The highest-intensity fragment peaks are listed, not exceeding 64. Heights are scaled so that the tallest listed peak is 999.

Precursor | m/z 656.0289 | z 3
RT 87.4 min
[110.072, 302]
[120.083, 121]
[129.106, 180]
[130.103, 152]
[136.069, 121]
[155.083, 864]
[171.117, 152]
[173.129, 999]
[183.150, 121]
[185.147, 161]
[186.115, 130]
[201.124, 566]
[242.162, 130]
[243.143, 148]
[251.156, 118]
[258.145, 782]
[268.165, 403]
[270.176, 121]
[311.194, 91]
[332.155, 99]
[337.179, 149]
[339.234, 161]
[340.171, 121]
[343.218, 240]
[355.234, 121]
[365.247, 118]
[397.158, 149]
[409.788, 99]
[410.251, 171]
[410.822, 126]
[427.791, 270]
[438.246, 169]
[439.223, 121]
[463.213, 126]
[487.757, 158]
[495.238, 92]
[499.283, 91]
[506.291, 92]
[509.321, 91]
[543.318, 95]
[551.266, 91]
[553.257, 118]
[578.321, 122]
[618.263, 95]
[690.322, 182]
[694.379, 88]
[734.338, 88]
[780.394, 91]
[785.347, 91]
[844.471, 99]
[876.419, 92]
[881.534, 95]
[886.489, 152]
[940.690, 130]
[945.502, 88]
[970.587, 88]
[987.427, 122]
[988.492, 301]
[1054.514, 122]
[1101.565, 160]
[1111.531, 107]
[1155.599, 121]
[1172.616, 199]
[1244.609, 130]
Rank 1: SIGVPGIVAALGQLHDSFGK
How sure: 0.90
Modified residues: none
Elemental formula: C89H144N24O26
Precursor mass error: -1.8 ppm
Explained intensity: 38%
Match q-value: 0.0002
Protein match: Glutathione hydrolase proenzyme (Cgl0954, Q8NRT7)
Residues: 196-215
Protein's organism: Corynebacterium glutamicum
Stretches of unproven order: S1-I2, V4-A9, G12-L14, D16-K20
What each peak is: y5 (553.257) | y6 (690.322) | y9 (988.492) | y10 (1101.565) | y11 (1172.616) | b2 (201.124) | b3 (258.145) | y11-17 (1155.599) | a2 (173.129) | internal PGI (268.165) | internal IVAA (355.234) | immonium H (110.072) | immonium F (120.083)

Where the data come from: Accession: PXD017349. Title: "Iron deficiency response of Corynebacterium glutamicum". Material from Corynebacterium glutamicum ATCC 13032 was analysed. The sample: strain: ATCC 13032; genotype: wild type; material: cells; medium: glucose minimal medium; time: late exponential phase; treatment: regular iron; dose: 36 µM iron. The protease used was trypsin. MS used: TripleTOF 6600.